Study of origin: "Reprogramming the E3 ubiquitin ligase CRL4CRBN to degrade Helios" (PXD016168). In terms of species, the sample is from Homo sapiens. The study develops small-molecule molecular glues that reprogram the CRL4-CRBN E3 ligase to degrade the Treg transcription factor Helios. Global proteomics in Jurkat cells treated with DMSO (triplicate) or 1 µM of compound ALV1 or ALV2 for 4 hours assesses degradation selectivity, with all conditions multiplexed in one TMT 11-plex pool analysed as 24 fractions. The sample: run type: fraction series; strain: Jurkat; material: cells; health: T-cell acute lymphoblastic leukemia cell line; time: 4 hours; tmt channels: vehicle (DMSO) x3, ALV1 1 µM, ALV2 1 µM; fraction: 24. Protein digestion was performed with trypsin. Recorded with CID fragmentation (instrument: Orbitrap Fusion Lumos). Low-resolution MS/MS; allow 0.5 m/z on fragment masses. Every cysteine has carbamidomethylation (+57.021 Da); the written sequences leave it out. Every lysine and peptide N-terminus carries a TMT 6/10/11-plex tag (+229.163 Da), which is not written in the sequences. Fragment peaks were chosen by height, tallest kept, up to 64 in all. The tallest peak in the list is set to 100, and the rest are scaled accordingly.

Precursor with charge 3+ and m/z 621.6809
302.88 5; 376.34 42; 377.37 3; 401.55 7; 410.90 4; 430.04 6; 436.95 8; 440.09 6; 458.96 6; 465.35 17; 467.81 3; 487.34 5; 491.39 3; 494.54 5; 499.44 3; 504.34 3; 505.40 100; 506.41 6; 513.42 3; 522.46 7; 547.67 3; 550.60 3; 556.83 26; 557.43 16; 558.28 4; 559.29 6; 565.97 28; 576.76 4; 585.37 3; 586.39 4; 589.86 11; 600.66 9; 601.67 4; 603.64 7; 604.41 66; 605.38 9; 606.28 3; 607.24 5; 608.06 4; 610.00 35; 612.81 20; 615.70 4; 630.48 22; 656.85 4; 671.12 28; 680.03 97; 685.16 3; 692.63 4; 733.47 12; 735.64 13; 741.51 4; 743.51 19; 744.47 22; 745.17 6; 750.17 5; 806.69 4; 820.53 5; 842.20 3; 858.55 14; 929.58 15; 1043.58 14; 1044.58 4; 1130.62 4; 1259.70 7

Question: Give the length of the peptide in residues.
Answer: Length: 12 residues.

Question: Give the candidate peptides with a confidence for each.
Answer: {"ITLWDANSEVEK": "99%"}

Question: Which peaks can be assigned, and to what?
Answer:
m/z 376.34: y1
m/z 505.40: y2
m/z 604.41: y3
m/z 302.88: y3++
m/z 733.47: y4
m/z 820.53: y5
m/z 410.90: y5++
m/z 467.81: y6++
m/z 557.43: b3
m/z 743.51: b4
m/z 858.55: b5
m/z 929.58: b6
m/z 465.35: b6++
m/z 1043.58: b7
m/z 522.46: b7++
m/z 1130.62: b8
m/z 565.97: b8++
m/z 1259.70: b9
m/z 630.48: b9++
m/z 680.03: b10++
m/z 744.47: b11++
m/z 487.34: y2-H2O
m/z 586.39: y3-H2O
m/z 513.42: b7-H2O++
m/z 556.83: b8-H2O++
m/z 671.12: b10-H2O++
m/z 735.64: b11-H2O++
m/z 377.37: y1 isotope
m/z 506.41: y2 isotope
m/z 558.28: b3 isotope
m/z 605.38: y3 isotope
m/z 1044.58: b7 isotope